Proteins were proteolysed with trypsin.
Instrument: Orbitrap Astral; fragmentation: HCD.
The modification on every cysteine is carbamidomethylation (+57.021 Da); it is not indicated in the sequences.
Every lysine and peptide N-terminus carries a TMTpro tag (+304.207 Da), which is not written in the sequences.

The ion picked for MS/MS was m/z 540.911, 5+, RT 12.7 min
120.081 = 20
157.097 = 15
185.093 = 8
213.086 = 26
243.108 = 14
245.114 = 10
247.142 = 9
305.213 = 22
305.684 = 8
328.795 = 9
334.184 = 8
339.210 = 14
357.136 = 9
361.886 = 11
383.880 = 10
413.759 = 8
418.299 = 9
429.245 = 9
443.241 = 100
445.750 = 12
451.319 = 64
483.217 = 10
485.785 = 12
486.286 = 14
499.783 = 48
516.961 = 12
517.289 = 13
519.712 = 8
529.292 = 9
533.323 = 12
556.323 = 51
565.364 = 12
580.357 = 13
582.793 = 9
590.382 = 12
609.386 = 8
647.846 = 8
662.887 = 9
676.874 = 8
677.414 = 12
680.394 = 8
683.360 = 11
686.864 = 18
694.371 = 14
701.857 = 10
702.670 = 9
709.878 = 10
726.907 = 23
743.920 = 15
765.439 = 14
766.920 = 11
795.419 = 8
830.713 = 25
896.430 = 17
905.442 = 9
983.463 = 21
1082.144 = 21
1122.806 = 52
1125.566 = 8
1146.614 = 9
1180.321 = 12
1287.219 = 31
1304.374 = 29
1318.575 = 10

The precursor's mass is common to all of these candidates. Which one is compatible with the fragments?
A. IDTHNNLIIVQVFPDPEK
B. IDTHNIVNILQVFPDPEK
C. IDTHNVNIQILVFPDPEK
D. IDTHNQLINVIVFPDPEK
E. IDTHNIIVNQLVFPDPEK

The answer is E. The counts of b and y ions that match are 7 for A, 9 for B, 8 for C, 8 for D and 11 for E.

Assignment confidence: very strong, 99%
Fragment assignments:
y1	451.319
y2	580.357
y3	677.414
y3^2	339.210
b1	418.299
b2	533.323
b5^2	443.241
b6^2	499.783
b7^2	556.323
b9^2	662.887
b10^2	726.907
immonium F	120.081
tag ion	305.213